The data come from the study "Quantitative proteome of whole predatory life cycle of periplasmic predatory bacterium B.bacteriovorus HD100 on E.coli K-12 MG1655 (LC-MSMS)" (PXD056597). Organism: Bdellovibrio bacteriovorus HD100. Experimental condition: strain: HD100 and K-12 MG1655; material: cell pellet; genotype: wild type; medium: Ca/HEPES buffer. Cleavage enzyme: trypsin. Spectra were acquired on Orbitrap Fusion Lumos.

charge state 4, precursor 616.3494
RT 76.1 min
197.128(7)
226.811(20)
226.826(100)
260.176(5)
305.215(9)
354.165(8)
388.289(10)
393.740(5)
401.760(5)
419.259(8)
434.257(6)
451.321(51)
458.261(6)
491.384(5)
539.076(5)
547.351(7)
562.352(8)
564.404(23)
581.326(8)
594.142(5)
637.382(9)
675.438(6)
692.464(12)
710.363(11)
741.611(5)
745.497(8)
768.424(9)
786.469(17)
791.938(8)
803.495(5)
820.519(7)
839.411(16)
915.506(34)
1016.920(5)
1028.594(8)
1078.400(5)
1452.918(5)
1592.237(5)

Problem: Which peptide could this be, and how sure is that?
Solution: {"(+304.21)-EFEEPVK(+304.21)NLMDAK(+304.21)": 0.99}

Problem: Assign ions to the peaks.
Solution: 305.215 is intact tag | 434.257 is b1 | 451.321 is y1 | 581.326 is b2 | 637.382 is y3 | 710.363 is b3 | 768.424 is y4 | 803.495 is y9-H2O^2 | 839.411 is b4

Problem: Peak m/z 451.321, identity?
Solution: m/z 451.321, ion y1, the last residue (K), charge 1+.

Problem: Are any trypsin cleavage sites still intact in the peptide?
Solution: 1, namely after K7.

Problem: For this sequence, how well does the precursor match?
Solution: With a calculated m/z of 616.3500, the error comes to -0.9 ppm.

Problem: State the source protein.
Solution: S1 motif domain-containing protein (Bd0954, Q6MPA5), residues 215 to 227.